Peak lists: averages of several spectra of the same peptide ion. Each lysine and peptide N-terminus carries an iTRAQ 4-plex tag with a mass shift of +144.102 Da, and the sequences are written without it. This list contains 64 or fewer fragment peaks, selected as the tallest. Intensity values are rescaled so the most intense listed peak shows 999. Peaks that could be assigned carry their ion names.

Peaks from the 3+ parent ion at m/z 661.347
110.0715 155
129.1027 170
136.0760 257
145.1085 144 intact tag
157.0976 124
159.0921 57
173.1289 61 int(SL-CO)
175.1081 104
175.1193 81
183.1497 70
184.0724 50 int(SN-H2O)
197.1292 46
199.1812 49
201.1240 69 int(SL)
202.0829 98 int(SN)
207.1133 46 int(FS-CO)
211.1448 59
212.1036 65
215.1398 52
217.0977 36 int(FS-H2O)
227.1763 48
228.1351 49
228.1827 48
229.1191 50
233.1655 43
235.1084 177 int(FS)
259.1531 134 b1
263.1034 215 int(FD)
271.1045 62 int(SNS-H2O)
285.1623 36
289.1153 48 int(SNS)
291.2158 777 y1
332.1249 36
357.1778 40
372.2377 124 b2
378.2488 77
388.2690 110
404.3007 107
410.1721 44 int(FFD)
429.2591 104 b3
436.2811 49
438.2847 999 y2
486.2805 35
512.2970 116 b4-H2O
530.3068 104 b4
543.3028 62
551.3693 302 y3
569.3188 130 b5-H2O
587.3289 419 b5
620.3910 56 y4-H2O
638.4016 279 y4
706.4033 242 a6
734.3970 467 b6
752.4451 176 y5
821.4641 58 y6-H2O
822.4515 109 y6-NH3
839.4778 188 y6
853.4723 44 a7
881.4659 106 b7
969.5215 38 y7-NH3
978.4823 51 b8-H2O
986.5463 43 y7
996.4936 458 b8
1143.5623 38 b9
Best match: NLGTGFFDFSNSLFK
Probability: 99%
PTMs: only the fixed ones | Matched intensity: 76% | Bond coverage: 14 of 14 | Order taken from the database: none

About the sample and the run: Sample species: Plasmodium falciparum. Precursors were fragmented using HCD.